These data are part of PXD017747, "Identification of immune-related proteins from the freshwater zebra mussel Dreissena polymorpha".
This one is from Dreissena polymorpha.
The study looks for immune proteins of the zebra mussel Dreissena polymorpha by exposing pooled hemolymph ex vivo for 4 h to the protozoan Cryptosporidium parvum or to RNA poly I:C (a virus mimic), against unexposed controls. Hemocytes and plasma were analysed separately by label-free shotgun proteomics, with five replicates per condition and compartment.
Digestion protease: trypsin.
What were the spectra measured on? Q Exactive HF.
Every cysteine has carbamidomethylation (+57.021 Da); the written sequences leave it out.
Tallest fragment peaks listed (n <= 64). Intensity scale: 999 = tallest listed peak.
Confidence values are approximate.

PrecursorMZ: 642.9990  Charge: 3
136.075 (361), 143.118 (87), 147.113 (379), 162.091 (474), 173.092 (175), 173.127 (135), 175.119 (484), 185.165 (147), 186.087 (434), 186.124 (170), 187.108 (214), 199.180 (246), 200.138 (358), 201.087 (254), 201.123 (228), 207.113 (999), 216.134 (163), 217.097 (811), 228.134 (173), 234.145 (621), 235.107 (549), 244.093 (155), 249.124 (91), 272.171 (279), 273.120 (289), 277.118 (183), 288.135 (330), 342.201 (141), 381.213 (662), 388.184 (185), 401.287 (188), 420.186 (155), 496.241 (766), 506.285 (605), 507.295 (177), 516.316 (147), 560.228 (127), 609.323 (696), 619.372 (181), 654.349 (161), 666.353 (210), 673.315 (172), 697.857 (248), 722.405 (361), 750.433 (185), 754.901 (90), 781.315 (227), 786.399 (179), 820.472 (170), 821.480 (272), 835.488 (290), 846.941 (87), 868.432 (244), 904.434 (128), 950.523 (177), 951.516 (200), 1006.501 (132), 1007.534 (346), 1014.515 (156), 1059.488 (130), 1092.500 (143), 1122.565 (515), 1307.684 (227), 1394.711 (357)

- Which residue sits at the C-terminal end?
  It is lysine (K).

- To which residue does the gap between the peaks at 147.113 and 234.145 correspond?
  The observed gap, 87.032, agrees with the residue mass of serine (S), 87.032.

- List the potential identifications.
  FSANISGKDGDLLLDFSK
Match probability: 99%

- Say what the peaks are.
  147.113 y1, 234.145 y2, 381.213 y3, 496.241 y4, 609.323 y5, 722.405 y6, 835.488 y7, 950.523 y8, 1007.534 y9, 1122.565 y10, 1307.684 y12, 654.349 y12(2+), 1394.711 y13, 697.857 y13(2+), 846.941 y16(2+), 235.107 b2, 420.186 b4, 1092.500 b11, 216.134 y2-H2O, 217.097 b2-H2O, 288.135 b3-H2O, 207.113 a2, 173.127 internal IS-CO, 186.087 internal AN, 186.124 internal GK, 200.138 internal NI-CO, 201.123 internal IS, 228.134 internal NI, 273.120 internal SAN, 342.201 internal DLL, 388.184 internal SGKD

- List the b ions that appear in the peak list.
  b2, b4 and b11.

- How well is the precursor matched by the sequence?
  That is an error of +0.9 ppm, since the calculated m/z is 642.9984.

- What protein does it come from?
  Glucose-6-phosphate isomerase (DPMN_173383, A0A9D4E2K9), residues 45 to 62.

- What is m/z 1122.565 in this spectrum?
  m/z 1122.565 is labelled y10, which refers to the last 10 residues (DGDLLLDFSK), charge 1+.